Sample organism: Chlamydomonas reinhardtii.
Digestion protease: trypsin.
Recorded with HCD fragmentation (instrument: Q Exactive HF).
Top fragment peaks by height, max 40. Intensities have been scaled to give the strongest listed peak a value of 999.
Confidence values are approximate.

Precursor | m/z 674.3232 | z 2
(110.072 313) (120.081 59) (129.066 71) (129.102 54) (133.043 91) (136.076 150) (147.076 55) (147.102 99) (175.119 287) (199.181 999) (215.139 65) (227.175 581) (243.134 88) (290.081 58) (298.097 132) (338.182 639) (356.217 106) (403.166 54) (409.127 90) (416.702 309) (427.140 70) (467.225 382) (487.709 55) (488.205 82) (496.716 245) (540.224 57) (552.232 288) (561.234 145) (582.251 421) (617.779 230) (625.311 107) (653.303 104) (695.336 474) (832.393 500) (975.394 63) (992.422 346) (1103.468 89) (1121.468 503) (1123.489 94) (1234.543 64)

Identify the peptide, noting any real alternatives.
{"LLEC(+57.02)HLDEYR": 0.99}

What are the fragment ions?
- 110.07: immonium H
- 133.04: immonium C(cam)
- 136.08: immonium Y
- 175.12: y1
- 199.18: a2
- 215.14: int. LE-CO
- 227.18: b2
- 243.13: int. LE
- 290.08: int. EC(+57.02)
- 298.10: int. C(+57.02)H
- 338.18: y2
- 356.22: b3
- 403.17: int. LEC(+57.02)
- 409.13: int. EC(+57.02)H-H2O
- 416.70: y6 2+
- 427.14: int. EC(+57.02)H
- 467.23: y3
- 487.71: y7-H2O 2+
- 488.21: y7-NH3 2+
- 496.72: y7 2+
- 540.22: int. LEC(+57.02)H
- 552.23: y8-H2O 2+
- 561.23: y8 2+
- 582.25: y4
- 617.78: y9 2+
- 625.31: a5
- 653.30: b5
- 695.34: y5
- 832.39: y6
- 975.39: y7-NH3
- 992.42: y7
- 1121.47: y8
- 1234.54: y9

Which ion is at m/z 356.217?
The ion at m/z 356.217 is b3, corresponding to the first 3 residues (LLE), charge 1+.